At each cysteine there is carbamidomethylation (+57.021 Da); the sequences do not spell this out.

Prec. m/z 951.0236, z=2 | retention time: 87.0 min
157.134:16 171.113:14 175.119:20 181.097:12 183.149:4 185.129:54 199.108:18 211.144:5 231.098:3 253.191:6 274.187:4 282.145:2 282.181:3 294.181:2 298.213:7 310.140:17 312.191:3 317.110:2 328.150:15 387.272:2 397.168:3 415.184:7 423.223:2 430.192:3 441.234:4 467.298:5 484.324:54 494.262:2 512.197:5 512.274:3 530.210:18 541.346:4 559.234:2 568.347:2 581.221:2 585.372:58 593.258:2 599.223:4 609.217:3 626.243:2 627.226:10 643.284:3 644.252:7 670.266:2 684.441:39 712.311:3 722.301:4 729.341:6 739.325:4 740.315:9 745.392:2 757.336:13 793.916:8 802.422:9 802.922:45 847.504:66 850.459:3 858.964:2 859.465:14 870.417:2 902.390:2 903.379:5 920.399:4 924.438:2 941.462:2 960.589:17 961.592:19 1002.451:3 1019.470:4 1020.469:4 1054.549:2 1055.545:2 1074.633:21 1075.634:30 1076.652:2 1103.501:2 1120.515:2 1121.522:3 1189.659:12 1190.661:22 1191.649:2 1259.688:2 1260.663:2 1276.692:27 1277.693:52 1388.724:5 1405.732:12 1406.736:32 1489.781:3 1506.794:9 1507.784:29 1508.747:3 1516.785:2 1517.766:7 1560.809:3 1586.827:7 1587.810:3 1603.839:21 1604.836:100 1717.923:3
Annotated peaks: a2 (157.134); internal-PT-CO (171.113); y1 (175.119); internal-PT-H2O (181.097); internal-LP-CO (183.149); b2 (185.129); internal-PT (199.108); internal-LP (211.144); internal-TE (231.098); y2 (274.187); internal-ALP (282.181); internal-LPT-H2O (294.181); b3 (298.213); internal-PTE-H2O (310.140); internal-LPT (312.191); internal-SDN (317.110); internal-PTE (328.150); y3 (387.272); internal-PTES (415.184); internal-SDNL (430.192); internal-LPTE (441.234); y4-NH3 (467.298); y4 (484.324); internal-PTESD (530.210); y5-NH3 (568.347); y5 (585.372); internal-PTESDN (644.252); y6 (684.441); y14++ (802.422); y7 (847.504); y15++ (858.964); b9-NH3 (924.438); b9 (941.462); y8 (960.589); y8 isotope (961.592); b10 (1054.549); b10 isotope (1055.545); y9 (1074.633); y10 (1189.659); y11 (1276.692); y12 (1405.732); y13 (1506.794); y14 (1603.839)
Candidate: LALPTESDNLYVTPLVR [99%]
Precursor mass error: +1.1 ppm
Matched intensity: 55%
Bonds covered: 15 of 16
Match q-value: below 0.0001
Precursor neutral mass: 1900.033 Da
Order not shown by the fragments: L1-A2

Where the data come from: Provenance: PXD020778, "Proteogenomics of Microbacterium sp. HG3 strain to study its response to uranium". Biological source: Microbacterium sp. Digestion was done with trypsin. Instrument: Q Exactive HF.